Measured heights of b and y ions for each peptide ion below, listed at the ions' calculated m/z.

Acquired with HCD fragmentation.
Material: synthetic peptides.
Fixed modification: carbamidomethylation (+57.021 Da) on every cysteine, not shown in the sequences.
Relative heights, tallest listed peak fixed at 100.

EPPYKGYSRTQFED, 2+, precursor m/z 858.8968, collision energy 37
<pre>
[1102.480,100] [y9]
[1490.691,44] [y12]
[1230.575,37] [y10]
[794.376,23] [y13++]
[1393.638,20] [y11]
[1045.458,17] [y8]
[882.395,16] [y7]
[227.103,10] [b2]
[615.791,7] [y10++]
[324.155,5] [b3]
[745.849,5] [y12++]
</pre>

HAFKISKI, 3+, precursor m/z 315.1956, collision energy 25
<pre>
[209.103,100] [b2]
[347.229,72] [y3]
[356.172,44] [b3]
[406.742,34] [b7++]
[460.313,34] [y4]
[260.197,26] [y2]
[484.267,18] [b4]
[132.102,17] [y1]
[299.179,17] [b5++]
[230.660,9] [y4++]
[242.637,7] [b4++]
[588.408,7] [y5]
[403.760,5] [y7++]
[597.351,5] [b5]
[684.383,5] [b6]
[294.708,3] [y5++]
[342.695,3] [b6++]
[368.242,3] [y6++]
</pre>

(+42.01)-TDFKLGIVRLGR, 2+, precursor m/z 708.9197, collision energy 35
<pre>
[579.877,100] [y10++]
[770.500,17] [y7]
[175.119,15] [y1]
[883.584,13] [y8]
[506.343,11] [y9++]
[647.340,10] [b5]
[345.224,8] [y3]
[406.161,6] [b3]
[637.391,6] [y11++]
[442.295,5] [y8++]
[232.140,4] [y2]
[600.394,4] [y5]
[1242.720,4] [b11]
[704.361,3] [b6]
[1011.679,3] [y9]
[259.092,2] [b2]
[385.753,2] [y7++]
[501.326,2] [y4]
[713.478,2] [y6]
[1072.615,2] [b9]
</pre>

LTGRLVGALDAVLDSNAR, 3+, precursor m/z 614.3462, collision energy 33
<pre>
[675.342,100] [y6]
[562.258,70] [y5]
[447.231,40] [y4]
[1067.621,37] [b11]
[996.584,32] [b10]
[768.473,31] [b8]
[498.795,28] [b10++]
[774.410,28] [y7]
[960.474,14] [y9]
[845.448,12] [y8]
[640.414,11] [b6]
[1166.689,9] [b12]
[534.314,8] [b11++]
[881.557,8] [b9]
[175.119,7] [y1]
[215.139,6] [b2]
[697.436,5] [b7]
[384.740,4] [b8++]
[246.156,3] [y2]
[360.199,3] [y3]
[428.262,3] [b4]
[541.346,3] [b5]
[813.950,3] [y16++]
[338.175,2] [y6++]
[441.282,2] [b9++]
[864.474,2] [y17++]
</pre>